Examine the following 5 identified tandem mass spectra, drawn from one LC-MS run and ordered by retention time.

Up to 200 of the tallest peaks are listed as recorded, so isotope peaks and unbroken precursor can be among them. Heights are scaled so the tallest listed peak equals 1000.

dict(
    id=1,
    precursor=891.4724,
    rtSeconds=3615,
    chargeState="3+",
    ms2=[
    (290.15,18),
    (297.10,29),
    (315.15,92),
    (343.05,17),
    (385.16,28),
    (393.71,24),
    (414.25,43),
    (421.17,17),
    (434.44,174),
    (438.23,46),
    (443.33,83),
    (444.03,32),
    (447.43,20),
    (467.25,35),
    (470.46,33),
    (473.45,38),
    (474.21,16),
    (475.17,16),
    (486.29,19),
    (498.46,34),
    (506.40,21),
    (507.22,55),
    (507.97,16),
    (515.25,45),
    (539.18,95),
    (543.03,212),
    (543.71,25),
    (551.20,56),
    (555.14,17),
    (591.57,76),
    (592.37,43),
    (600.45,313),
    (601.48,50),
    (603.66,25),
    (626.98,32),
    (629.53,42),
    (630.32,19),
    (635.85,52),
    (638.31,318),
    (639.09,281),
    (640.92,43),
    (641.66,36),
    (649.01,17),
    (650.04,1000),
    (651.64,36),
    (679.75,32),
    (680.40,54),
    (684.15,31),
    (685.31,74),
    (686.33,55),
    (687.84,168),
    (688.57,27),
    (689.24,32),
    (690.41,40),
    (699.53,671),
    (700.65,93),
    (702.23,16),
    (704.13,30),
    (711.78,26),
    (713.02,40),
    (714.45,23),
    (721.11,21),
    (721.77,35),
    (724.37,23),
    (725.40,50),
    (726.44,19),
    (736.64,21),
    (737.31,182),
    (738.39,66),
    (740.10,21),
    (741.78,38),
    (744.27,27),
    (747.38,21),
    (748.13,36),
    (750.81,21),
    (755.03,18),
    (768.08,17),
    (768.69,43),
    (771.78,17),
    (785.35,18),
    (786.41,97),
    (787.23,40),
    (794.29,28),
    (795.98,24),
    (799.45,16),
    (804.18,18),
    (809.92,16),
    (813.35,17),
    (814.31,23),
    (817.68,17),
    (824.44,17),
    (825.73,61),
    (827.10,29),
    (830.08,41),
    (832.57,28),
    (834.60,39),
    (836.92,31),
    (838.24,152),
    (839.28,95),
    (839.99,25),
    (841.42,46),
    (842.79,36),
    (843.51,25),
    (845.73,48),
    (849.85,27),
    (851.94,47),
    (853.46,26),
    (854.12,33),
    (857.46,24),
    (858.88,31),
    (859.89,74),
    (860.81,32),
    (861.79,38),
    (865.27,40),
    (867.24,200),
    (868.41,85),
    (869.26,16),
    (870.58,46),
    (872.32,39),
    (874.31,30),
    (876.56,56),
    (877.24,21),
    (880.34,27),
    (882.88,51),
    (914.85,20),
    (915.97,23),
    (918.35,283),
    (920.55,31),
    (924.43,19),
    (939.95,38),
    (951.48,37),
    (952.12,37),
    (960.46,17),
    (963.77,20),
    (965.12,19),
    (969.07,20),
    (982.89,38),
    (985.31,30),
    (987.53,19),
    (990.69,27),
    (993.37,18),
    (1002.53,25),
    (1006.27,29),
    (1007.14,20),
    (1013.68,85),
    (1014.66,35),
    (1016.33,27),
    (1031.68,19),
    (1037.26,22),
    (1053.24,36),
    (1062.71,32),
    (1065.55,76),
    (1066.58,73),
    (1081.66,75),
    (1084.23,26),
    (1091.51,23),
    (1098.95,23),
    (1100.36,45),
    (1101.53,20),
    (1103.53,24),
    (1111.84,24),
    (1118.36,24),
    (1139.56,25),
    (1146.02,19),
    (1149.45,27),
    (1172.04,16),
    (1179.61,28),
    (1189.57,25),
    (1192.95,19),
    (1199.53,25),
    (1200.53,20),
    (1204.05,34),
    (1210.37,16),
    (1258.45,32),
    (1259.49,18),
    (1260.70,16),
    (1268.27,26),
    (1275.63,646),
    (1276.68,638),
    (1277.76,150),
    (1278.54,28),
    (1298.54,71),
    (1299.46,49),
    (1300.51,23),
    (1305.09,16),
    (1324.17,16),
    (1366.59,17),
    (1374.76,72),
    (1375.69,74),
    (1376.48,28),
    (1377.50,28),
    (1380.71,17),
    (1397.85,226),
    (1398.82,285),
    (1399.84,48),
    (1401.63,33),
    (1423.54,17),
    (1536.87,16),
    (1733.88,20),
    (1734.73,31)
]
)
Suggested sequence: (+229.16)-QQAQTVQADVVPINITGENFDR
Confidence: 0.99
Peak labels: b6^2 443.33, b3-H2O 539.18, b8^2 543.03, y4 551.20, b9^2 600.45, y11^2 638.31, b10^2 650.04, y5 680.40, b4 685.31, y12^2 687.84, b11^2 699.53, y6 737.31, y6 iso1 738.39, b5 786.41, b5 iso1 787.23, y7 838.24, y7 iso1 839.28, b15^2 918.35, y8 951.48, b7 1013.68, b7 iso1 1014.66, y9 1065.55, b9 1199.53, b9 iso1 1200.53, y11 1275.63, y11 iso1 1276.68, y12 1374.76, y12 iso1 1375.69, b11 1397.85

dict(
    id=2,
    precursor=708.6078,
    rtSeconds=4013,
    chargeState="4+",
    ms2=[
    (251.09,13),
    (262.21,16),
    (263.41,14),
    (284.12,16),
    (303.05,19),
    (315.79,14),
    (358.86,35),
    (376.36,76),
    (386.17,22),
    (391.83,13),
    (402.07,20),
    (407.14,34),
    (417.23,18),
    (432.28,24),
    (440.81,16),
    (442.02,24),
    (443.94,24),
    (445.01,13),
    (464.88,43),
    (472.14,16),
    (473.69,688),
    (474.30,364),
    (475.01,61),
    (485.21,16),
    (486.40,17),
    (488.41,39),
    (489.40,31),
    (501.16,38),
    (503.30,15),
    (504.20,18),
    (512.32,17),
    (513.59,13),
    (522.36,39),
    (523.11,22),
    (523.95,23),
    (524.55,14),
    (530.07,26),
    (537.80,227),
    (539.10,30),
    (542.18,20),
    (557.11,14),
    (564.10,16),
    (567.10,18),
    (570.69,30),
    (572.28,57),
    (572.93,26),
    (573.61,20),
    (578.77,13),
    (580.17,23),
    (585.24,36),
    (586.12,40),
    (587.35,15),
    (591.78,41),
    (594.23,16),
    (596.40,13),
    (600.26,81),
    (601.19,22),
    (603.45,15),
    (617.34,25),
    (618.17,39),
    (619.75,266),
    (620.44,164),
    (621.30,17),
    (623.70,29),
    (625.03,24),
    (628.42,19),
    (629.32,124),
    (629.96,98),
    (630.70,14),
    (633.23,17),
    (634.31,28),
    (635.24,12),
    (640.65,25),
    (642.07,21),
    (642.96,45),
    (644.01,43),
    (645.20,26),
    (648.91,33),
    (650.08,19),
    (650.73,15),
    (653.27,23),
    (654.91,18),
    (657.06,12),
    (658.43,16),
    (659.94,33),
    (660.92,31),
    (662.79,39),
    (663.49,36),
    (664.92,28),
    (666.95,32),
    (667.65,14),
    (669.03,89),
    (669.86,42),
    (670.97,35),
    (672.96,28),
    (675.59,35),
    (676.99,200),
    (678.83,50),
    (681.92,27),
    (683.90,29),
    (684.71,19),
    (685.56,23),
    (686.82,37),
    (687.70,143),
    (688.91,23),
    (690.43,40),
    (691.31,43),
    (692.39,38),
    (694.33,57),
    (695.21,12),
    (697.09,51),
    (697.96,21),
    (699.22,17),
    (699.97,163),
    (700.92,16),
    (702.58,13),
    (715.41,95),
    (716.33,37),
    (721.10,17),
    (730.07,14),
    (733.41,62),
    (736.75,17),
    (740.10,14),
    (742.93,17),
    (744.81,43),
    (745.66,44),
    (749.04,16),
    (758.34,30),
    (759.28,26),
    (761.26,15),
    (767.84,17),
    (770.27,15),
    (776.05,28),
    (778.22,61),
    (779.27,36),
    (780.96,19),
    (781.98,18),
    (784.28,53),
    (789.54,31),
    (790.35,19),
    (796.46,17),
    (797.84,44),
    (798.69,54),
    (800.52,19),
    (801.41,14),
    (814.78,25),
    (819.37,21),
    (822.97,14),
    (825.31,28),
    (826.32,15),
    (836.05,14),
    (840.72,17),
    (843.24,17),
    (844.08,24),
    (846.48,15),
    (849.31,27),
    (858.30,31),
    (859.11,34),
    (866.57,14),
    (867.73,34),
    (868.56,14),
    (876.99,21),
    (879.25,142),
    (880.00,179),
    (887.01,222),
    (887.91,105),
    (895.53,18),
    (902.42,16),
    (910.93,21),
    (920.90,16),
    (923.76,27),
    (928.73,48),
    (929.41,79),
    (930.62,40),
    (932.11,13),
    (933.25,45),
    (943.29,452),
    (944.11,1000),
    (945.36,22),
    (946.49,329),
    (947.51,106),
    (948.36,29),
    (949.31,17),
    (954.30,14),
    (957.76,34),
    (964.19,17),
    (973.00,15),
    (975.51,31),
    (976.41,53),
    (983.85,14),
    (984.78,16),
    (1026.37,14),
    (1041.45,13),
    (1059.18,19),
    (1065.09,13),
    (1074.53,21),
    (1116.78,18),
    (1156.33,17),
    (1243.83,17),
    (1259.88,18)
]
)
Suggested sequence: (+229.16)-GDVVDPYVYVEIHGIPADC(+57.02)AEQR
Confidence: 0.99
Peak labels: y3 432.28, y8^2 473.69, b3 501.16, b8^2 537.80, b4 600.26, b4 iso1 601.19, y16^3 or b9^2 619.75, b10^2 669.03, b5 715.41, b5 iso1 716.33, y6 778.22, y6 iso1 779.27, y15^2 879.25, b14^2 887.01, b15^2 943.29, y8 946.49, y8 iso1 947.51, b7 975.51, b8 1074.53

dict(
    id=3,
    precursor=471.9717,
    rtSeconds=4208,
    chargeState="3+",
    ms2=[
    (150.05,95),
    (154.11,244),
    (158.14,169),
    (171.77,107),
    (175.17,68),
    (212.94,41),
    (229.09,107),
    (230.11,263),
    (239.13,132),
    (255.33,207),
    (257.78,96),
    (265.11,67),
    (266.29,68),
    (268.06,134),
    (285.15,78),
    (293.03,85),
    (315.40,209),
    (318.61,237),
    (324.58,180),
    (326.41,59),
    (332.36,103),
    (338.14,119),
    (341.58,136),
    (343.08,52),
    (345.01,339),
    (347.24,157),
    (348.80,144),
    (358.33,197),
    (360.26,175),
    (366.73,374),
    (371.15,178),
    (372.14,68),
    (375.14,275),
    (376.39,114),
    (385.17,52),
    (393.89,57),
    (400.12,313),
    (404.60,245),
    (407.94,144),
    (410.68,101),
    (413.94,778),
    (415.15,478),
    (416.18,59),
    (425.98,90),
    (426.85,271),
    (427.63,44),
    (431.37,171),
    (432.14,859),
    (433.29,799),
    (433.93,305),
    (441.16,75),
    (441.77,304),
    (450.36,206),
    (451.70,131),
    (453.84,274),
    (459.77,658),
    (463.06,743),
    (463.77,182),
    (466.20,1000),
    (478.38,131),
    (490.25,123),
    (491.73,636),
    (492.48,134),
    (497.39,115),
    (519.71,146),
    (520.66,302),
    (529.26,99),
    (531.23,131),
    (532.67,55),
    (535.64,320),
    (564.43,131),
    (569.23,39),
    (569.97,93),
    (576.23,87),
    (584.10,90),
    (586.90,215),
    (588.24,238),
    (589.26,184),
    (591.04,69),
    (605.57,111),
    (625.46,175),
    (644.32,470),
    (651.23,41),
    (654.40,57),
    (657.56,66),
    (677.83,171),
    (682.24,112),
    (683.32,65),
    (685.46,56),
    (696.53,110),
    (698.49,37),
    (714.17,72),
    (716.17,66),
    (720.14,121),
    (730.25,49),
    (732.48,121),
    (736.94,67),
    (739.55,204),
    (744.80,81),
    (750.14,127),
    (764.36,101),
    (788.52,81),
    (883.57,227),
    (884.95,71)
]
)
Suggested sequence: (+229.16)-LLLLGSGVGTVR
Confidence: 0.99
Peak labels: y1 175.17, y5^2 266.29, y7^2 338.14, b1 343.08, y8^2 366.73, y3 375.14, b6^2 413.94, y4 432.14, prec-H2O^3 466.20, b8^2 491.73, b9^2 520.66, y5 531.23, b3 569.23, y6 588.24, b5 739.55, b7 883.57

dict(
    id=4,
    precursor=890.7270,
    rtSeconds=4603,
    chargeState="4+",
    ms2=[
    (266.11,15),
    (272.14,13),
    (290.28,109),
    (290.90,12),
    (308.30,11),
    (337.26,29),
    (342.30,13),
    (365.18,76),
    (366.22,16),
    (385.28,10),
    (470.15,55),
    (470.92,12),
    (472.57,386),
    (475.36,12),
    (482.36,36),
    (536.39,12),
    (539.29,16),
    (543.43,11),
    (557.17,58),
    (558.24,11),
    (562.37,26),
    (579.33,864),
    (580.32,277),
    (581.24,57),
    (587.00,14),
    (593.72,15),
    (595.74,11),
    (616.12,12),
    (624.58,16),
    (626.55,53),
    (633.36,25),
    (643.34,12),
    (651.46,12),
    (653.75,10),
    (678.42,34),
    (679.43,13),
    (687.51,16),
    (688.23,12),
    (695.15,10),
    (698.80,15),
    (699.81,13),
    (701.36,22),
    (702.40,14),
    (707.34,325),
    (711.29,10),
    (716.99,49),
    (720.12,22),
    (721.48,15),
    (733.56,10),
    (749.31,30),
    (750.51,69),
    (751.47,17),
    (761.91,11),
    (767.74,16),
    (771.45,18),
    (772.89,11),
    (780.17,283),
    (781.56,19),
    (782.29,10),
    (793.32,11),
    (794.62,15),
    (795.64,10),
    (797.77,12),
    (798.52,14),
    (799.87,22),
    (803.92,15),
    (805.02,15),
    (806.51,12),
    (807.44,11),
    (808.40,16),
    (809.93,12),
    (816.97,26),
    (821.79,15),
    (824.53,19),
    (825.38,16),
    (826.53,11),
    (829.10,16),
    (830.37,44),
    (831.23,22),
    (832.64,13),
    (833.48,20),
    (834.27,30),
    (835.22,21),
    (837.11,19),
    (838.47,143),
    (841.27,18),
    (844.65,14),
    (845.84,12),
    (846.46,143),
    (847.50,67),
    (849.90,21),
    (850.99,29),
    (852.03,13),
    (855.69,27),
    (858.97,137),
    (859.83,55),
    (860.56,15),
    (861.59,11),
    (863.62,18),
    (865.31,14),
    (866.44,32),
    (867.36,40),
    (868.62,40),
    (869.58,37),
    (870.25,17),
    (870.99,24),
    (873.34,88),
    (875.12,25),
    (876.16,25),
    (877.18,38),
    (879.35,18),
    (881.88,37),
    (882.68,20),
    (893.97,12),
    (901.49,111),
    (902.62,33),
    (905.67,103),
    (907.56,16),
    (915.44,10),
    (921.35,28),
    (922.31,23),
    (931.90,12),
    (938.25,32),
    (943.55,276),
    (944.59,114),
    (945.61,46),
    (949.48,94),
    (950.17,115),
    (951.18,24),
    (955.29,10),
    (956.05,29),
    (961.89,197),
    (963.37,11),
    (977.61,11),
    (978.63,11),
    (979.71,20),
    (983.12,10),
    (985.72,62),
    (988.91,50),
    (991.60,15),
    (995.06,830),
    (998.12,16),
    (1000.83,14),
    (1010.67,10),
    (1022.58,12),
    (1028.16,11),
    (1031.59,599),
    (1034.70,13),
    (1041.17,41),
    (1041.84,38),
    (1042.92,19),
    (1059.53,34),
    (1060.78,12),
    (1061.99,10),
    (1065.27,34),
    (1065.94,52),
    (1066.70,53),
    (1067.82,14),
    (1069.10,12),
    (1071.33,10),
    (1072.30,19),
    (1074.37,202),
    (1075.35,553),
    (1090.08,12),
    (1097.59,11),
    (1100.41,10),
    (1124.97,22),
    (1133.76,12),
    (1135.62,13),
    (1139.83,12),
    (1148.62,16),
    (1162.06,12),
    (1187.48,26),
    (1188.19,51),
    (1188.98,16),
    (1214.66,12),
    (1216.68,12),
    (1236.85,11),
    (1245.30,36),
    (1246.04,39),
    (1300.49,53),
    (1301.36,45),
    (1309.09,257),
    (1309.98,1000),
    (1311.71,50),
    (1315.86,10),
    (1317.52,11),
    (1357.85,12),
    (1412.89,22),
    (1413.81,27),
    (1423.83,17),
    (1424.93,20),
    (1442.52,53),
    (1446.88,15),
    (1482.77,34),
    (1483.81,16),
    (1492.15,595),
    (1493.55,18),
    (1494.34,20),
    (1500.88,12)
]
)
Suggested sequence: (+229.16)-VQEDEAPPRPPLPELYSPEDQPPAVPPLPR
Confidence: 0.99
Peak labels: y5^2 290.28, y9^2 472.57, y4 482.36, y5 579.33, y5 iso1 580.32, y6 678.42, y6 iso1 679.43, b4 701.36, y13^2 707.34, y7 749.31, b12^2 780.17, b5 830.37, b5 iso1 831.23, y8 846.46, y8 iso1 847.50, a6 873.34, b6 901.49, b6 iso1 902.62, y9 943.55, y9 iso1 944.59, b15^2 949.48, b17^2 1074.37, b20^2 1245.30, b21^2 1309.09, y13 1412.89

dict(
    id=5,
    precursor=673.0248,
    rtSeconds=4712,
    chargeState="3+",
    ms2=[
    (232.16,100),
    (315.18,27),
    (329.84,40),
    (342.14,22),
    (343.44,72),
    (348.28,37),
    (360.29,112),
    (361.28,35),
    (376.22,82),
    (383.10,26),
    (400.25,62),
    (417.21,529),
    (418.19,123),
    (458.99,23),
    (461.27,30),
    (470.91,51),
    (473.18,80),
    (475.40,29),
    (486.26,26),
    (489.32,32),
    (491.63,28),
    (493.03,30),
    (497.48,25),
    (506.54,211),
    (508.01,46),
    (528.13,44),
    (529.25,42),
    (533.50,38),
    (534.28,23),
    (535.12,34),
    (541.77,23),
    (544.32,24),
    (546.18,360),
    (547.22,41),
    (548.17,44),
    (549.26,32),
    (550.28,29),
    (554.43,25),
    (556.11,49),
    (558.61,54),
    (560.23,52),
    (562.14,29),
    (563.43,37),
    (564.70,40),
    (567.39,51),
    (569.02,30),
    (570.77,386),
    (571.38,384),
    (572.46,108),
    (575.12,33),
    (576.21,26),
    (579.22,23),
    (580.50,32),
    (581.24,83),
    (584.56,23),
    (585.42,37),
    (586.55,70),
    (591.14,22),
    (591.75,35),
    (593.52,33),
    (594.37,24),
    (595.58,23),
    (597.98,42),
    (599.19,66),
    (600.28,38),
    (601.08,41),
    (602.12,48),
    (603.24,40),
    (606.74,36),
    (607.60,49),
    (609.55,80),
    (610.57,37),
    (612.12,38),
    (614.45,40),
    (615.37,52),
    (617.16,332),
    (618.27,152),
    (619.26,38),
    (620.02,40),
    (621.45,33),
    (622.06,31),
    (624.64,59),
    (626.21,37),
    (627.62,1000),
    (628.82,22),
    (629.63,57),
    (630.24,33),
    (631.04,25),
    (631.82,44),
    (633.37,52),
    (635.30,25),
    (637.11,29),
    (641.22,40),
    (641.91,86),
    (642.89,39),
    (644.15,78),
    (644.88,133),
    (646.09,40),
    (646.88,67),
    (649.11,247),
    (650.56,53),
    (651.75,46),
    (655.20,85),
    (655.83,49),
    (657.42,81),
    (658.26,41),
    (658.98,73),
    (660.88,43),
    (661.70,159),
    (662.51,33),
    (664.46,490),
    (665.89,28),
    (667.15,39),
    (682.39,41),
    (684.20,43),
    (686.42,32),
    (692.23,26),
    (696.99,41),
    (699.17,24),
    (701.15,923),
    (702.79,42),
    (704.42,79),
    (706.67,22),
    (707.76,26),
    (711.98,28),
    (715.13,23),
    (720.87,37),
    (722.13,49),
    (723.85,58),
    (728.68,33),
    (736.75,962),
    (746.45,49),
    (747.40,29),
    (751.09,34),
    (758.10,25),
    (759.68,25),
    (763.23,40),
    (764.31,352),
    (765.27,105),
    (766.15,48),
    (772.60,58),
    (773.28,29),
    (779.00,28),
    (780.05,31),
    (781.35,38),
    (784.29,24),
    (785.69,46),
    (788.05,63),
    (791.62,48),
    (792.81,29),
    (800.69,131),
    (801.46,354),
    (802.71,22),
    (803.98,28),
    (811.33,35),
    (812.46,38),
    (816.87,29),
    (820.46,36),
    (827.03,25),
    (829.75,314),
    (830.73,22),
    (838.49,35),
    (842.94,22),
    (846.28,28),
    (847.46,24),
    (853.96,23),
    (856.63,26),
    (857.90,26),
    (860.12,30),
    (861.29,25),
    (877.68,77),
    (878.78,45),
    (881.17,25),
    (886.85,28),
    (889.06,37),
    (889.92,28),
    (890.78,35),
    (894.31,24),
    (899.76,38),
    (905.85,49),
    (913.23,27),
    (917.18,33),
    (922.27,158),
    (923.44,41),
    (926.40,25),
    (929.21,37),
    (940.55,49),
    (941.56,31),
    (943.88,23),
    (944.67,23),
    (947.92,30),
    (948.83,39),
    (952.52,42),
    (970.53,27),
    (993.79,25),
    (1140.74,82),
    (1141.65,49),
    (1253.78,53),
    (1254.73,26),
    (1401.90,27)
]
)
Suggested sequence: (+229.16)-IPELEEAELFAEGQGR
Confidence: 0.99
Peak labels: y2 232.16, y3 360.29, y3 iso1 361.28, y4 417.21, y4 iso1 418.19, b7^2 506.54, y5 546.18, y5 iso1 547.22, b8^2 570.77, y6 617.16, y6 iso1 618.27, b9^2 627.62, b4-H2O 664.46, b4 682.39, b10^2 701.15, b11^2 736.75, y7 764.31, y7 iso1 765.27, b12^2 800.69, b13^2 829.75, b15^2 922.27, b6 940.55, b6 iso1 941.56, b8 1140.74, b8 iso1 1141.65

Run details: organism=Homo sapiens. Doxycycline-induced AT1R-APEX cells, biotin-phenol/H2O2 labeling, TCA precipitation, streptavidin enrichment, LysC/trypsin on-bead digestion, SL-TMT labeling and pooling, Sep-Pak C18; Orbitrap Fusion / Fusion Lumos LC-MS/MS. Sample details: material: cells (streptavidin-enriched proximity-labeled proteins); genotype: doxycycline-inducible AT1R-APEX overexpression; extract: biotin-streptavidin enrichment; method: TMT multiplexed labeling, Orbitrap. Enzymatic digestion was performed using trypsin. Fragmented using CID. Expect fragment mass errors of up to 0.5 m/z.